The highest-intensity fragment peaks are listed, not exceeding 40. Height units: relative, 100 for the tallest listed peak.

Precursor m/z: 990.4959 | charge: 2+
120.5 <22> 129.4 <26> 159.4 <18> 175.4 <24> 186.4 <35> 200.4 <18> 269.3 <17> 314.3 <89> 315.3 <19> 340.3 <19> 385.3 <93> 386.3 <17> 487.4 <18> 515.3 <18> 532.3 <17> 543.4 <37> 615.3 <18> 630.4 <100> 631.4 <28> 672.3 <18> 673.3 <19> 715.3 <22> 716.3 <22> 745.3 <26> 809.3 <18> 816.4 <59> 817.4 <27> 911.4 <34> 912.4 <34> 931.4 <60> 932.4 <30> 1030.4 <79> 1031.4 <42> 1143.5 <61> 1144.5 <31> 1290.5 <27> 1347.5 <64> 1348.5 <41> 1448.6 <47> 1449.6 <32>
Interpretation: [+57.0215]-AGQAFTGFIVDADSPGITR
Reliability: 0.75
Neutral mass: 1978.977 Da
Ion assignments: {"b3": 314.3, "b4": 385.3, "b4 isotope": 386.3, "b5-NH3": 515.3, "b5": 532.3, "y5": 543.4, "b6-H2O": 615.3, "y6": 630.4, "y6 isotope": 631.4, "b7-H2O": 672.3, "b7-NH3": 673.3, "y7": 745.3, "a8": 809.3, "y8": 816.4, "y8 isotope": 817.4, "y9": 931.4, "y9 isotope": 932.4, "y10": 1030.4, "y10 isotope": 1031.4, "y11": 1143.5, "y11 isotope": 1144.5, "y12": 1290.5, "y13": 1347.5, "y13 isotope": 1348.5, "y14": 1448.6, "y14 isotope": 1449.6}

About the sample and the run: Origin (species): Exaiptasia diaphana. Digestion protease: trypsin. Instrument: Orbitrap Fusion Lumos (fragmentation by HCD). MS2 resolution: low (0.5 m/z tolerance).